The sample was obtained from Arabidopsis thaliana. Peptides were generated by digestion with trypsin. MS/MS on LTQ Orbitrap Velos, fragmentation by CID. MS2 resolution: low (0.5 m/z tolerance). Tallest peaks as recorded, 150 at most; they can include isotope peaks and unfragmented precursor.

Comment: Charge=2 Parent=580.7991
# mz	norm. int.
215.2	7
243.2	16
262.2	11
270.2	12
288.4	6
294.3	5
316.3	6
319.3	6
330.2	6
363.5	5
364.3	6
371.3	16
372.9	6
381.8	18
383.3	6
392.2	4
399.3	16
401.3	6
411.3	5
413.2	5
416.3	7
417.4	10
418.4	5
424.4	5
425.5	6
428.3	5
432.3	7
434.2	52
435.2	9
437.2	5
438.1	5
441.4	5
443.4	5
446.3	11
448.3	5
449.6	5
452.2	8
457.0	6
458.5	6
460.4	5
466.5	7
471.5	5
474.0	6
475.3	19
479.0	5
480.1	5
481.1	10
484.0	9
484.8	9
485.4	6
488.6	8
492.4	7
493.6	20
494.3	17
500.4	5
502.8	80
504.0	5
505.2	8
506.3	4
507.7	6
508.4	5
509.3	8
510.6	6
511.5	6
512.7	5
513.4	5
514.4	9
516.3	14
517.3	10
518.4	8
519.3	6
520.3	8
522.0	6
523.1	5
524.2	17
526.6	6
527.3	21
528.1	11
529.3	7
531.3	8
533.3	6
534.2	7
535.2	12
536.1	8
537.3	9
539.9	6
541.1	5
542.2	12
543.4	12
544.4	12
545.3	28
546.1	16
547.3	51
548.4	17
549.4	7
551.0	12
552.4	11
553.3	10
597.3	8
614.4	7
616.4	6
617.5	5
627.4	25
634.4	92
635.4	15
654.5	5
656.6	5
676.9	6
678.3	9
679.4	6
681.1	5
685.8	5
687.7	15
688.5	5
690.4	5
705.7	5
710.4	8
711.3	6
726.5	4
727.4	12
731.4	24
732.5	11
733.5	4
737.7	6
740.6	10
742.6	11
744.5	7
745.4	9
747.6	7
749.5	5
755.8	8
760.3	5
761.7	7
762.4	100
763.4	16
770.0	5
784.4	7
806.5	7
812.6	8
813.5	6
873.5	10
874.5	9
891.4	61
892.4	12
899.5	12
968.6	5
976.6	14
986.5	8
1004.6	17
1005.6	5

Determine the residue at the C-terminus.
Arginine [R].

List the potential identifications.
GVIEQSLD[+57.0215]SR (prob. 0.90)

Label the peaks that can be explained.
ion	m/z
y2	262.2
b3	270.2
a4	371.3
y6(2+)	381.8
b4	399.3
y3	434.2
y3 M+1	435.2
y7(2+)	446.3
y8(2+)	502.8
b5-18	509.3
b5	527.3
y4	547.3
y4 M+1	548.4
y9(2+)	552.4
b6-17	597.3
b6	614.4
y5-18	616.4
y5	634.4
y5 M+1	635.4
b7-17	710.4
b7	727.4
y6-17	745.4
y6	762.4
y6 M+1	763.4
y7-18	873.5
y7	891.4
y7 M+1	892.4
b8	899.5
b9-18	968.6
b9	986.5
y8	1004.6
y8 M+1	1005.6